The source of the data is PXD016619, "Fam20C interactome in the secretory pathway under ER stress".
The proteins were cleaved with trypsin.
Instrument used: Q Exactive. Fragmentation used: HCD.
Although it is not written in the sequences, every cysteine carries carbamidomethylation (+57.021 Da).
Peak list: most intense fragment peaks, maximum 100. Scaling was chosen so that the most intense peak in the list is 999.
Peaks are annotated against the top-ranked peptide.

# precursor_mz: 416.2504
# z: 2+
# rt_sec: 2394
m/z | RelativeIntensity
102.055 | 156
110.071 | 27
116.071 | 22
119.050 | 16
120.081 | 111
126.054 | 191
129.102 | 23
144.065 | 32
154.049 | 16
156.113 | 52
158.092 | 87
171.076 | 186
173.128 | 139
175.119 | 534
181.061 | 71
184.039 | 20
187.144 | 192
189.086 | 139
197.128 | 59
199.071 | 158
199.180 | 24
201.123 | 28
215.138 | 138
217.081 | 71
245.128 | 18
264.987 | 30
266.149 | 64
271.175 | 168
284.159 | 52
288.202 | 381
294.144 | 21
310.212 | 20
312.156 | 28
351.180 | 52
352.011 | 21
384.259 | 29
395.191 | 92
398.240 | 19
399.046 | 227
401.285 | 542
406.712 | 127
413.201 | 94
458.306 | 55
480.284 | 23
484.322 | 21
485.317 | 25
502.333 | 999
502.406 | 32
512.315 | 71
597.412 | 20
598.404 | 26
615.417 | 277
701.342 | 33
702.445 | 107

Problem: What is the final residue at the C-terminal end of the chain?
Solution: Arginine, i.e. R.

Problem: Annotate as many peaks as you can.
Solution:
102.06 a1+
158.09 y1-NH3+
173.13 SL-CO internal
175.12 y1+
187.14 LT-CO internal
189.09 a2+
197.13 LT-H2O internal
199.07 b2-H2O+
201.12 SL internal
215.14 LT internal
217.08 b2+
271.18 y2-NH3+
288.20 y2+
312.16 b3-H2O+
384.26 y3-NH3+
401.29 y3+
413.20 b4-H2O+
484.32 y4-H2O+
502.33 y4+
597.41 y5-H2O+
615.42 y5+
702.45 y6+

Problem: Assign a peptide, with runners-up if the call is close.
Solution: ESLTLLR (99%)